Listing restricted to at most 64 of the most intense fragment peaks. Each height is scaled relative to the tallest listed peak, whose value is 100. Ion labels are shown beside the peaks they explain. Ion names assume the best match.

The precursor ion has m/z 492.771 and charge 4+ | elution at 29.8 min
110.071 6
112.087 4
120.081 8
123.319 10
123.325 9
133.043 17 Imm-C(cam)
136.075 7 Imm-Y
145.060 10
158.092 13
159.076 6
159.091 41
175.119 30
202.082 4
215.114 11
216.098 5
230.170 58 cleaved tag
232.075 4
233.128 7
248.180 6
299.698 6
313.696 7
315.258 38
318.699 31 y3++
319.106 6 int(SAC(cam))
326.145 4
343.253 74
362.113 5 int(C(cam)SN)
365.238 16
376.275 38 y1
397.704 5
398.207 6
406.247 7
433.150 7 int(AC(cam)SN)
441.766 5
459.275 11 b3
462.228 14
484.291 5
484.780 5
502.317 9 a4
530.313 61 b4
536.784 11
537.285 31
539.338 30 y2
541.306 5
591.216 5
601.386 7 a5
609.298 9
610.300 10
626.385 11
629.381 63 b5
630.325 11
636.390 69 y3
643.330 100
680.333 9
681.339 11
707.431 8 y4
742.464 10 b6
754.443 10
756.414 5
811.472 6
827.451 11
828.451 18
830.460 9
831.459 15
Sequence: (tmt)-ATGAVISAC(cam)SNAPYK(tmt) (confidence 0.99)
Molecular formula: C80[13C]8H144N20[15N]2O26S | Matched intensity: 40% | Cleavages seen: 8 of 14 | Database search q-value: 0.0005 | Precursor neutral mass: 1967.055 Da | Residues the ladder does not order: A1-G3, S7-N11

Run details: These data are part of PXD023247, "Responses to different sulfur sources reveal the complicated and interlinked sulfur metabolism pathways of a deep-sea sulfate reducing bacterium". The sample originates from Oceanidesulfovibrio marinus. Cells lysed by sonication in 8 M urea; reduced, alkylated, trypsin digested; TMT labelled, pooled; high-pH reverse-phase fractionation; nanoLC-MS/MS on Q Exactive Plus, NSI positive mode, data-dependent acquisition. Peptides were generated by digestion with trypsin. Which instrument and fragmentation? Q Exactive Plus and HCD.